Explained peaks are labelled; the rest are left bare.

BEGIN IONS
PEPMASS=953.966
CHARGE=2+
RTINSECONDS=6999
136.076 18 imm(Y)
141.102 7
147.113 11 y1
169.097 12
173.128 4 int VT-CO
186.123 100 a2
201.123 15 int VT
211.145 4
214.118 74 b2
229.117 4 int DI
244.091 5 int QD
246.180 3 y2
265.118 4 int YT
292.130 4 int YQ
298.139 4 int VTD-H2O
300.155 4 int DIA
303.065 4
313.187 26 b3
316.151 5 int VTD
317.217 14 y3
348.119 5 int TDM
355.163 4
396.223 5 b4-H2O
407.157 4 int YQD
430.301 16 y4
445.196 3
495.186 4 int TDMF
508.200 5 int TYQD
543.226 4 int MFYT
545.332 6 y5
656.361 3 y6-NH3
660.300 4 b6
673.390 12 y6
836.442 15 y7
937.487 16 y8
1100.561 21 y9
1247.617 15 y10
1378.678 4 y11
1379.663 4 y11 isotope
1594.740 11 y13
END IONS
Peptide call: NVVTDMFYTYQDIAVK
ID confidence: firm
Modifications: none; Elemental formula: C87H131N19O27S; Bond coverage: 13 of 15; Measured neutral mass: 1905.917 Da; Order taken from the database: N1-V2, T4-D5

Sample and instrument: Conditions of this sample: organism: human gut metagenome; material: feces. Peptides were generated by digestion with trypsin. MS used: Q Exactive HF.